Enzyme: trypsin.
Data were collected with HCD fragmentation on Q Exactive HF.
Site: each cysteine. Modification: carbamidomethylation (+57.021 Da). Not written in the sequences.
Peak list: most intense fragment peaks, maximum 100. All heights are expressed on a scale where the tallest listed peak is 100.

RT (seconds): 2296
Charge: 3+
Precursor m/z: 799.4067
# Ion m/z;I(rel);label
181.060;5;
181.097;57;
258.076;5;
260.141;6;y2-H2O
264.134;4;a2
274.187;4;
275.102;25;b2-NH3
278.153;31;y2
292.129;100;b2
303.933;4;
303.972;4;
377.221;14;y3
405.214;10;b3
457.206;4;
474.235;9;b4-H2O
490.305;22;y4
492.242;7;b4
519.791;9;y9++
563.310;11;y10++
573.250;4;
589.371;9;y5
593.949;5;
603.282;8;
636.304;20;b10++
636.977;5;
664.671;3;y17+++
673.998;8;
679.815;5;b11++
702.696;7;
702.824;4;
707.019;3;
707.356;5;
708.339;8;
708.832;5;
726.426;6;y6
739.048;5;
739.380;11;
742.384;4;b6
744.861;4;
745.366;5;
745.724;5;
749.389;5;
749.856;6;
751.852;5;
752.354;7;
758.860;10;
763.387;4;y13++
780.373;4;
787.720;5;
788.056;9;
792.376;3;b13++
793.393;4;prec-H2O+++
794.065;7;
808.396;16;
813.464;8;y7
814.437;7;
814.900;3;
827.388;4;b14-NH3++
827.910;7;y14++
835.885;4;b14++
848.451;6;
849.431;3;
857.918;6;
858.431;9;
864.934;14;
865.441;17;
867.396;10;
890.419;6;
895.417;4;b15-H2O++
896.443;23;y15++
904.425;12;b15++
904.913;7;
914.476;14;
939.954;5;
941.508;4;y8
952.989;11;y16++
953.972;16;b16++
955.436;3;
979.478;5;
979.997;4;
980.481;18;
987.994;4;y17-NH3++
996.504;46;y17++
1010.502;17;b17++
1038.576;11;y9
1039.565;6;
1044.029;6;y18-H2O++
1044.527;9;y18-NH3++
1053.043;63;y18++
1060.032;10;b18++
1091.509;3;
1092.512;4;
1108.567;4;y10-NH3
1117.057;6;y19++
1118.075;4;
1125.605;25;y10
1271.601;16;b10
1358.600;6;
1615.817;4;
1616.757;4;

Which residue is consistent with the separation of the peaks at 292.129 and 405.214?
Taking the difference yields 113.085, in agreement with leucine or isoleucine (L/I), residue mass 113.084.

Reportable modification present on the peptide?
Nope.

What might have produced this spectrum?
YQLSIHEREDSPQSHVLVMK 99%